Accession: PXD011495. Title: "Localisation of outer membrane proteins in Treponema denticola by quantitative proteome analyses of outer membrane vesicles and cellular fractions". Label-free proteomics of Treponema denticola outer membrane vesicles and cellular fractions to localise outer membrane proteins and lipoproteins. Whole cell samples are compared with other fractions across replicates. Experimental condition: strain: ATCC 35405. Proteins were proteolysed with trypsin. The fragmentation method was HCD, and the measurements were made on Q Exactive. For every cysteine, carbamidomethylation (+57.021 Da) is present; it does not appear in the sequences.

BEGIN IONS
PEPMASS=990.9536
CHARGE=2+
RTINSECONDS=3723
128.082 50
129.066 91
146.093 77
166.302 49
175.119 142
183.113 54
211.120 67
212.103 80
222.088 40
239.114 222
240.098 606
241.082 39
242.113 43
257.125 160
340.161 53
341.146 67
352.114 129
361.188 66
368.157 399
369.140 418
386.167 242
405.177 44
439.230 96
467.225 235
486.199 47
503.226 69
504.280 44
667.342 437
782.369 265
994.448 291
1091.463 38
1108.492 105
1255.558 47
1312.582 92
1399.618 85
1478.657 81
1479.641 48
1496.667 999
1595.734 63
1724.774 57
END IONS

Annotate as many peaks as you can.
175.12 is y1; 504.28 is y4; 667.34 is y5; 782.37 is y6; 994.45 is y8; 1108.49 is y9; 1255.56 is y10; 1312.58 is y11; 1399.62 is y12; 1496.67 is y13; 1595.73 is y14; 1724.77 is y15; 257.13 is b2; 386.17 is b3; 1091.46 is y9-NH3; 1478.66 is y13-H2O; 1479.64 is y13-NH3; 239.11 is b2-H2O; 240.10 is b2-NH3; 368.16 is b3-H2O; 369.14 is b3-NH3; 467.23 is b4-H2O; 212.10 is internal NP; 242.11 is internal PSG; 503.23 is internal PSGFN

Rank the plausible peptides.
QQEVPSGFNPDDYTVER (firm, 99%)

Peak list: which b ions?
b2 and b3.

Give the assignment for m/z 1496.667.
Identity of m/z 1496.667: y13 - the last 13 residues (PSGFNPDDYTVER), charge 1+.